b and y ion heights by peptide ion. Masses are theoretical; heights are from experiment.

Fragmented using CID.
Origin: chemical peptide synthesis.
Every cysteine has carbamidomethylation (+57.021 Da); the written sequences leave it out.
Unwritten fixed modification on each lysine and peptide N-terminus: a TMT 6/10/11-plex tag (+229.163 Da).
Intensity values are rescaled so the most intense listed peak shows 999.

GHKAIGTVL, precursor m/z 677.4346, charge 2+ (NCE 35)
287.19=40 = b1,
424.25=70 = b2,
426.78=559 = b4^2,
483.32=799 = b5^2,
502.32=10 = y5,
511.83=420 = b6^2,
534.34=20 = y8^2,
562.35=709 = b7^2,
611.89=999 = b8^2,
781.51=60 = b3,
852.55=60 = b4,
930.62=80 = y7,
965.63=40 = b5,
1022.65=20 = b6,
1067.68=50 = y8,
1123.70=10 = b7

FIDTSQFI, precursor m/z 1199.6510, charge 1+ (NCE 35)
377.24=40 = b1,
490.32=110 = b2,
605.35=470 = b3,
706.40=100 = b4,
793.43=140 = b5,
921.49=460 = b6,
1068.56=999 = b7

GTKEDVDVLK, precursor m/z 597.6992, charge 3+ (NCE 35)
376.28=60 = y1,
437.77=60 = b4^2,
459.28=20 = y6^2,
489.36=60 = y2,
495.29=999 = b5^2,
544.82=30 = b6^2,
602.33=80 = b7^2,
651.87=90 = b8^2,
703.46=50 = y4,
708.41=70 = b9^2,
752.95=10 = y9^2,
802.52=230 = y5,
917.55=20 = y6,
1046.59=20 = y7

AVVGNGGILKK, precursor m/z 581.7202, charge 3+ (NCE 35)
188.64=30 = y1^2,
301.21=360 = b1,
367.27=100 = y2^2,
376.28=390 = y1,
400.28=430 = b2,
423.81=390 = y3^2,
480.35=110 = y4^2,
499.34=340 = b3,
508.87=120 = y5^2,
537.38=180 = y6^2,
556.37=110 = b4,
594.40=130 = y7^2,
622.91=809 = y8^2,
670.41=170 = b5,
672.44=999 = y9^2,
684.44=300 = b10^2,
721.98=889 = y10^2,
727.43=70 = b6,
733.53=200 = y2,
784.45=689 = b7,
846.62=170 = y3,
897.54=150 = b8,
959.70=20 = y4,
1010.62=80 = b9,
1016.72=30 = y5,
1073.74=40 = y6,
1187.79=50 = y7,
1244.81=40 = y8

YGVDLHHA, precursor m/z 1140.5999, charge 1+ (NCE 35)
364.17=10 = y3,
393.23=20 = b1,
450.26=40 = b2,
477.26=20 = y4,
549.32=60 = b3,
592.28=40 = y5,
664.35=999 = b4,
691.35=10 = y6,
748.37=100 = y7,
777.43=460 = b5,
914.49=929 = b6,
1051.55=799 = b7

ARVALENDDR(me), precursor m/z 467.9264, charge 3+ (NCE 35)
189.13=230 = y1,
229.16=30 = b2^2,
301.21=20 = b1,
304.16=300 = y2,
370.75=20 = b5^2,
419.19=20 = y3,
423.70=10 = y7^2,
435.27=130 = b6^2,
457.31=30 = b2,
492.30=40 = b7^2,
533.23=60 = y4,
549.81=879 = b8^2,
551.29=210 = y9^2,
607.32=999 = b9^2,
662.27=30 = y5,
775.36=10 = y6,
945.46=10 = y8

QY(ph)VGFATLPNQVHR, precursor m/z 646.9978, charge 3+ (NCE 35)
312.18=40 = y2,
358.23=10 = b1,
375.70=380 = y6^2,
411.25=40 = y3,
432.25=100 = y7^2,
482.77=50 = y8^2,
518.29=50 = y9^2,
539.30=110 = y4,
591.82=30 = y10^2,
601.26=60 = b2,
620.33=270 = y11^2,
653.35=40 = y5,
700.33=90 = b3,
750.40=999 = y6,
757.35=220 = b4,
791.38=20 = y13^2,
863.48=80 = y7,
882.94=90 = b13^2,
904.42=140 = b5,
964.53=90 = y8,
975.45=80 = b6,
1035.57=20 = y9,
1076.50=30 = b7,
1189.59=30 = b8

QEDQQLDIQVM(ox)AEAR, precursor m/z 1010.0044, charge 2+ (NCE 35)
487.27=111 = b2,
602.30=888 = b3,
858.42=222 = b5,
933.48=444 = y8,
971.50=222 = b6,
1086.53=999 = b7,
1199.61=222 = b8,
1327.67=111 = b9,
1417.71=222 = y12,
1426.74=111 = b10

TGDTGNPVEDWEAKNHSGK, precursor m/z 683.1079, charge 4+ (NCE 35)
329.20=60 = y4^2,
331.22=20 = b1,
376.28=60 = y1,
386.22=30 = y5^2,
388.24=50 = b2,
400.58=90 = y7^3,
433.30=210 = y2,
443.59=30 = y8^3,
503.27=180 = b3,
505.62=390 = y9^3,
520.33=360 = y3,
543.96=110 = y10^3,
564.85=170 = y6^2,
586.98=80 = y11^3,
600.37=310 = y7^2,
604.31=70 = b4,
620.00=20 = y12^3,
652.35=789 = y13^3,
657.39=130 = y4,
661.34=420 = b5,
664.89=240 = y8^2,
709.37=30 = y15^3,
737.37=330 = b16^3,
743.06=250 = y16^3,
757.93=220 = y9^2,
771.43=120 = y5,
775.38=959 = b6,
781.40=40 = y17^3,
785.39=40 = b18^3,
800.40=40 = y18^3,
815.44=450 = y10^2,
872.43=60 = b7,
879.96=999 = y11^2,
929.50=80 = y12^2,
971.50=70 = b8,
978.02=160 = y13^2,
980.00=100 = b14^2,
1035.04=10 = y14^2,
1037.02=120 = b15^2,
1100.54=50 = b9,
1215.57=150 = b10,
1401.65=20 = b11,
1530.69=20 = b12